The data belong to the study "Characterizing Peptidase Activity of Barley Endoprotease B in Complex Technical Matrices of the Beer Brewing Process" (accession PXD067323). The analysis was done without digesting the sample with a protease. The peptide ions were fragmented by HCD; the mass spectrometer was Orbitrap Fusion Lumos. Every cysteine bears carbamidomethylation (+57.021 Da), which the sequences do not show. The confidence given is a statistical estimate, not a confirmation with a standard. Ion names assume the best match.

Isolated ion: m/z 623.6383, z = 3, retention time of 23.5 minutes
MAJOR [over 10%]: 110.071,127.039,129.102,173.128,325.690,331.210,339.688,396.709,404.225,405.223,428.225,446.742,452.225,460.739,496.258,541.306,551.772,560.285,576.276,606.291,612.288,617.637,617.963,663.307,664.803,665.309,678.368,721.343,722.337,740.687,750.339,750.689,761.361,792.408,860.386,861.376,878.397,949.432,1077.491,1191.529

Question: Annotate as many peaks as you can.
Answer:
  404.225 y3
  576.276 y5
  663.307 y6
  750.339 y7
  878.397 y8
  949.432 y9
  1077.491 y10
  1191.529 y11
  664.803 y12++
  721.343 y13++
  428.225 b4
  541.306 b5
  678.368 b6
  339.688 b6++
  792.408 b7
  396.709 b7++
  460.739 b8++
  496.258 b9++
  560.285 b10++
  860.386 y8-H2O
  861.376 y8-NH3
  452.225 b8-NH3++
  551.772 b10-NH3++
  129.102 a2
  617.637 precursor-H2O+++
  617.963 precursor-NH3+++
  110.071 H immonium
  665.309 y12++ isotope

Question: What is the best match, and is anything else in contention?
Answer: GVRDLHNQAQSSGDRQT
Confidence in the match: 99%
Could also be: n/a

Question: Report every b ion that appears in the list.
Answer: b4, b5, b6, b7, b8, b9 and b10.

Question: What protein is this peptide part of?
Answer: Non-specific lipid-transfer protein (LOC123398807, A0A8I6Y7R8, Hordeum vulgare), residues 56 to 72; the same sequence is also encoded elsewhere (other genes: 1).